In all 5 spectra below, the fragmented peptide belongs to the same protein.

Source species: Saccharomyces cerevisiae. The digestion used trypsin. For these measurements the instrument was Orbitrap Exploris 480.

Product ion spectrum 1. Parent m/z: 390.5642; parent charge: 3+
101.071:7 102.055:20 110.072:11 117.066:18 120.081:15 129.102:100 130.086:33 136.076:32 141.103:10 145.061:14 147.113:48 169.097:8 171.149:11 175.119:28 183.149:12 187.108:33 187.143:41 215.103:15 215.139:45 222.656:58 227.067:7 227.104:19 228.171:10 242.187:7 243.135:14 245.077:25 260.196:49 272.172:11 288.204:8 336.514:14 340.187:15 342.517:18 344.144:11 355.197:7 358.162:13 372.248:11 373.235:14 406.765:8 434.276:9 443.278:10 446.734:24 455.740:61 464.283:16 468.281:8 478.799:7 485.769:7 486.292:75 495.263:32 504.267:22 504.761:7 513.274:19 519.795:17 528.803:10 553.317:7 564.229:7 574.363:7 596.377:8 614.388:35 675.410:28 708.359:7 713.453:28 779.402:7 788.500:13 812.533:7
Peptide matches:
#1 LEN(deam)VVKPEIK [firm]
Peaks accounted for:
101.071 7 n/a
102.055 20 imm. E
110.072 11 n/a
117.066 18 n/a
120.081 15 n/a
129.102 100 y1-H2O
130.086 33 y1-NH3
136.076 32 n/a
141.103 10 n/a
145.061 14 n/a
147.113 48 y1
169.097 8 n/a
171.149 11 n/a
175.119 28 n/a
183.149 12 n/a
187.108 33 n/a
187.143 41 n/a
215.103 15 n/a
215.139 45 a2
222.656 58 n/a
227.067 7 n/a
227.104 19 n/a
228.171 10 n/a
242.187 7 y2-H2O
243.135 14 b2
245.077 25 n/a
260.196 49 y2
272.172 11 n/a
288.204 8 n/a
336.514 14 n/a
340.187 15 int PEI
342.517 18 n/a
344.144 11 int EN(deam)V
355.197 7 int KPE
358.162 13 b3
372.248 11 n/a
373.235 14 n/a
406.765 8 y7(2+)
434.276 9 n/a
443.278 10 n/a
446.734 24 b8-H2O(2+)
455.740 61 b8(2+)
464.283 16 y8(2+)
468.281 8 y4-H2O
478.799 7 n/a
485.769 7 n/a
486.292 75 y4
495.263 32 n/a
504.267 22 n/a
504.761 7 n/a
513.274 19 n/a
519.795 17 y9-H2O(2+)
528.803 10 y9(2+)
553.317 7 n/a
564.229 7 n/a
574.363 7 n/a
596.377 8 y5-H2O
614.388 35 y5
675.410 28 n/a
708.359 7 n/a
713.453 28 y6
779.402 7 n/a
788.500 13 n/a
812.533 7 y7

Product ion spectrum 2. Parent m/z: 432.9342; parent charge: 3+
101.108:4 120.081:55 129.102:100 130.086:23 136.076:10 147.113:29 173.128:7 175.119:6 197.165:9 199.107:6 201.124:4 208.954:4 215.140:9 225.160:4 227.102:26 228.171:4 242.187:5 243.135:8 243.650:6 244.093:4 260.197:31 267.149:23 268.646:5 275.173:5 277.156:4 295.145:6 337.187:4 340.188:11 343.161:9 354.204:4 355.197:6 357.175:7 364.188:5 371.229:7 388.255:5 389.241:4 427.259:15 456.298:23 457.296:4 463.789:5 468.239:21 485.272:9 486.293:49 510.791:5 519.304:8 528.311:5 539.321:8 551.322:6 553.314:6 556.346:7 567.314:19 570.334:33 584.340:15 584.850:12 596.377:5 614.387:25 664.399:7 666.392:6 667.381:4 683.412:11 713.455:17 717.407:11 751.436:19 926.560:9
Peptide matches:
#1 KLENVVKPEIK [firm]
Peaks accounted for:
101.108 4 a1
120.081 55 n/a
129.102 100 y1-H2O
130.086 23 y1-NH3
136.076 10 n/a
147.113 29 y1
173.128 7 n/a
175.119 6 n/a
197.165 9 n/a
199.107 6 int PE-CO
201.124 4 n/a
208.954 4 n/a
215.140 9 int LE-CO
225.160 4 b2-NH3
227.102 26 int PE
228.171 4 int VK
242.187 5 b2
243.135 8 int LE
243.650 6 y4(2+)
244.093 4 int EN
260.197 31 y2
267.149 23 n/a
268.646 5 n/a
275.173 5 n/a
277.156 4 n/a
295.145 6 n/a
337.187 4 int KPE-H2O
340.188 11 int PEI
343.161 9 int ENV
354.204 4 b3-NH3
355.197 6 int KPE
357.175 7 int LEN
364.188 5 n/a
371.229 7 b3
388.255 5 n/a
389.241 4 y3
427.259 15 prec-NH3(3+)
456.298 23 n/a
457.296 4 n/a
463.789 5 y8(2+)
468.239 21 n/a
485.272 9 b4
486.293 49 y4
510.791 5 b9-NH3(2+)
519.304 8 b9(2+)
528.311 5 y9(2+)
539.321 8 n/a
551.322 6 n/a
553.314 6 n/a
556.346 7 a5
567.314 19 b5-NH3
570.334 33 n/a
584.340 15 b5
584.850 12 y10(2+)
596.377 5 y5-H2O
614.387 25 y5
664.399 7 n/a
666.392 6 n/a
667.381 4 n/a
683.412 11 b6
713.455 17 y6
717.407 11 n/a
751.436 19 n/a
926.560 9 y8

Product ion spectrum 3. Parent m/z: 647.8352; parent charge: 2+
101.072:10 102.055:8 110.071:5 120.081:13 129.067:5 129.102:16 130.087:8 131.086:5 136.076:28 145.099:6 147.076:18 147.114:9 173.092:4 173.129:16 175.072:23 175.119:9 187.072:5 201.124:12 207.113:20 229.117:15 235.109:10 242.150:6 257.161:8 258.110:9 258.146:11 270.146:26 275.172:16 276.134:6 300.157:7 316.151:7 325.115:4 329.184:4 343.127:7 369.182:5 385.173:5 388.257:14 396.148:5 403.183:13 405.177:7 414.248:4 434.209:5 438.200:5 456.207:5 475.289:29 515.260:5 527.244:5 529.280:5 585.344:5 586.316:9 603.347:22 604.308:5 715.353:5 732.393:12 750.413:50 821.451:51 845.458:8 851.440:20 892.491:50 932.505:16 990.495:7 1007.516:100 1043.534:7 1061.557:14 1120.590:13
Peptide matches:
#1 SSIDAAFQSLQK [firm]
Peaks accounted for:
101.072 10 imm. Q
102.055 8 n/a
110.071 5 n/a
120.081 13 imm. F
129.067 5 n/a
129.102 16 y1-H2O
130.087 8 y1-NH3
131.086 5 n/a
136.076 28 n/a
145.099 6 n/a
147.076 18 a2
147.114 9 y1
173.092 4 n/a
173.129 16 int SI-CO
175.072 23 b2
175.119 9 n/a
187.072 5 int DA
201.124 12 int SI
207.113 20 n/a
229.117 15 int ID
235.109 10 n/a
242.150 6 int LQ
257.161 8 y2-H2O
258.110 9 int DAA
258.146 11 y2-NH3
270.146 26 b3-H2O
275.172 16 y2
276.134 6 int FQ
300.157 7 int IDA
316.151 7 int SID
325.115 4 n/a
329.184 4 int QSL
343.127 7 n/a
369.182 5 n/a
385.173 5 b4-H2O
388.257 14 y3
396.148 5 n/a
403.183 13 b4
405.177 7 int DAAF
414.248 4 n/a
434.209 5 n/a
438.200 5 n/a
456.207 5 b5-H2O
475.289 29 y4
515.260 5 n/a
527.244 5 b6-H2O
529.280 5 n/a
585.344 5 n/a
586.316 9 y5-NH3
603.347 22 y5
604.308 5 n/a
715.353 5 n/a
732.393 12 n/a
750.413 50 y6
821.451 51 y7
845.458 8 n/a
851.440 20 n/a
892.491 50 y8
932.505 16 n/a
990.495 7 y9-NH3
1007.516 100 y9
1043.534 7 n/a
1061.557 14 n/a
1120.590 13 n/a

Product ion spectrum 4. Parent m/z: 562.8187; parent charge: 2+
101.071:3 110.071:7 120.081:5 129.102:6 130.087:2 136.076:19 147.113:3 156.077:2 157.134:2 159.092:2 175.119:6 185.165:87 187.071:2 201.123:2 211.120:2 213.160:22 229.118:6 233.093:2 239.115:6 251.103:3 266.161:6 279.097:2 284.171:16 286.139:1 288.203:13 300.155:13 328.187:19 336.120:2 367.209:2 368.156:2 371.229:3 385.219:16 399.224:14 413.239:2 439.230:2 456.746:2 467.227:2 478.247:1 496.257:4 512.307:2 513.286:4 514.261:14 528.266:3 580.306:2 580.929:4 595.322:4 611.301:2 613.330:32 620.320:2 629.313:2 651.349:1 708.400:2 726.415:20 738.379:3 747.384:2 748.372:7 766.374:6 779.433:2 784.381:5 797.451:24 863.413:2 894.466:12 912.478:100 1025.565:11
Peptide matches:
#1 VIDAIVETHK [firm]
Peaks accounted for:
101.071 3 n/a
110.071 7 imm. H
120.081 5 n/a
129.102 6 y1-H2O
130.087 2 y1-NH3
136.076 19 n/a
147.113 3 y1
156.077 2 n/a
157.134 2 n/a
159.092 2 n/a
175.119 6 n/a
185.165 87 a2
187.071 2 int DA
201.123 2 int ID-CO
211.120 2 int TH-CO
213.160 22 b2
229.118 6 int ID
233.093 2 n/a
239.115 6 int TH
251.103 3 n/a
266.161 6 y2-H2O
279.097 2 n/a
284.171 16 y2
286.139 1 n/a
288.203 13 n/a
300.155 13 int IDA
328.187 19 b3
336.120 2 n/a
367.209 2 y3-H2O
368.156 2 int ETH
371.229 3 a4
385.219 16 y3
399.224 14 b4
413.239 2 int IDAI
439.230 2 n/a
456.746 2 y8(2+)
467.227 2 int VETH
478.247 1 n/a
496.257 4 y4-H2O
512.307 2 b5
513.286 4 y9(2+)
514.261 14 y4
528.266 3 n/a
580.306 2 n/a
580.929 4 n/a
595.322 4 y5-H2O
611.301 2 n/a
613.330 32 y5
620.320 2 n/a
629.313 2 n/a
651.349 1 n/a
708.400 2 y6-H2O
726.415 20 y6
738.379 3 n/a
747.384 2 n/a
748.372 7 n/a
766.374 6 n/a
779.433 2 y7-H2O
784.381 5 n/a
797.451 24 y7
863.413 2 n/a
894.466 12 y8-H2O
912.478 100 y8
1025.565 11 y9

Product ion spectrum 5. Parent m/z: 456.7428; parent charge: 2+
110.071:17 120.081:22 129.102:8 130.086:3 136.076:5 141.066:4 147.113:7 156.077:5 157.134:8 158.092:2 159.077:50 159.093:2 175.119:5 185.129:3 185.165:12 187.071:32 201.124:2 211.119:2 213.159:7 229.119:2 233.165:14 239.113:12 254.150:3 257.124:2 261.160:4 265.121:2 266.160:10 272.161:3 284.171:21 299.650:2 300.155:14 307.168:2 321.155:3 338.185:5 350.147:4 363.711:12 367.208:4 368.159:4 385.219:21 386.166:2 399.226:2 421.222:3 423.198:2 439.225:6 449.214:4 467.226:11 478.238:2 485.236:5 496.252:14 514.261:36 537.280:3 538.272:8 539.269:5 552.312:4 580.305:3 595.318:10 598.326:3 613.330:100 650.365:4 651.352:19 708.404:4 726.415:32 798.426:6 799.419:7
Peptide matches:
#1 DAIVETHK [firm]
Peaks accounted for:
110.071 17 imm. H
120.081 22 n/a
129.102 8 y1-H2O
130.086 3 y1-NH3
136.076 5 n/a
141.066 4 n/a
147.113 7 y1
156.077 5 n/a
157.134 8 int AI-CO
158.092 2 n/a
159.077 50 a2
159.093 2 n/a
175.119 5 n/a
185.129 3 int AI
185.165 12 int IV-CO
187.071 32 b2
201.124 2 int VE-CO
211.119 2 int TH-CO
213.159 7 int IV
229.119 2 int VE
233.165 14 n/a
239.113 12 int TH
254.150 3 n/a
257.124 2 n/a
261.160 4 n/a
265.121 2 n/a
266.160 10 y2-H2O
272.161 3 a3
284.171 21 y2
299.650 2 n/a
300.155 14 b3
307.168 2 y5(2+)
321.155 3 n/a
338.185 5 n/a
350.147 4 int ETH-H2O
363.711 12 y6(2+)
367.208 4 y3-H2O
368.159 4 int ETH
385.219 21 y3
386.166 2 n/a
399.226 2 b4
421.222 3 n/a
423.198 2 n/a
439.225 6 n/a
449.214 4 n/a
467.226 11 int VETH
478.238 2 n/a
485.236 5 n/a
496.252 14 y4-H2O
514.261 36 y4
537.280 3 n/a
538.272 8 n/a
539.269 5 n/a
552.312 4 n/a
580.305 3 n/a
595.318 10 y5-H2O
598.326 3 n/a
613.330 100 y5
650.365 4 n/a
651.352 19 n/a
708.404 4 y6-H2O
726.415 32 y6
798.426 6 n/a
799.419 7 n/a

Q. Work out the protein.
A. ATP synthase subunit 5, mitochondrial (ATP5, P09457).

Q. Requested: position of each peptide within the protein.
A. SSIDAAFQSLQK (48-59), VIDAIVETHK (87-96), DAIVETHK (89-96), KLENVVKPEIK (171-181), LENVVKPEIK (172-181).

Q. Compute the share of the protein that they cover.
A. They cover 16% of the protein, 33 of its 212 residues.